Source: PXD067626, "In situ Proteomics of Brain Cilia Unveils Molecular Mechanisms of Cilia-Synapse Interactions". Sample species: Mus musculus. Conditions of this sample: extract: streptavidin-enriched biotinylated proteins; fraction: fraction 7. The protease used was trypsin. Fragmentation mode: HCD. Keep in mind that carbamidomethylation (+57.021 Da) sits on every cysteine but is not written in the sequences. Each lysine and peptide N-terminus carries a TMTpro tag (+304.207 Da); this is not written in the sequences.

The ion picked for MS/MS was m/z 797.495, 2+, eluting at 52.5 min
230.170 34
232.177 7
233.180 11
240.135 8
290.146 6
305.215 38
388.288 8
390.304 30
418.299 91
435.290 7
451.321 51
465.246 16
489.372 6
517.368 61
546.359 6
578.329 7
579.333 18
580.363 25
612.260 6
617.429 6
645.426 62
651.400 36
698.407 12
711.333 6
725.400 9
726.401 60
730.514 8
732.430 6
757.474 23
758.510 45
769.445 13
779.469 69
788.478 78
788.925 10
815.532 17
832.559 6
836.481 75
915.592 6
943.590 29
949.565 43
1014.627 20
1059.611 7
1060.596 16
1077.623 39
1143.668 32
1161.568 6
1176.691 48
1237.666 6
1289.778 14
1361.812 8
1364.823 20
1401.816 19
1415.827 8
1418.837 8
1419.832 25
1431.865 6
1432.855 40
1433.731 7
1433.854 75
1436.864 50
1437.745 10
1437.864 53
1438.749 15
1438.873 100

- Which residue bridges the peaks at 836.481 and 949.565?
  The gap equals 113.084 and corresponds to leucine or isoleucine (L/I), which has a residue mass of 113.084.

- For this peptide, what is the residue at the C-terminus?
  Lysine, i.e. K.

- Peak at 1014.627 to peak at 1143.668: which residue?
  The spacing of 129.041 matches glutamate (E), whose residue mass is 129.043.

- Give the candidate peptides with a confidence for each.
  LVQLGQAEK
Posterior probability: 0.99
Close rivals: none

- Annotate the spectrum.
  305.215	tag ion
390.304	a(1)
418.299	b(1)
451.321	y(1)
489.372	a(2)
517.368	b(2)
580.363	y(2)
617.429	a(3)
645.426	b(3)
651.400	y(3)
730.514	a(4)
758.510	b(4)
815.532	b(5)
836.481	y(5)
915.592	a(6)
943.590	b(6)
949.565	y(6)
1014.627	b(7)
1059.611	y(7)-H2O
1060.596	y(7)-NH3
1077.623	y(7)
1143.668	b(8)
1176.691	y(8)

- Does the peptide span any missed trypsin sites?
  Zero missed sites.

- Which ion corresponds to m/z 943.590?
  At m/z 943.590 the ion is b(6), which denotes the first 6 residues (LVQLGQ), charge 1+.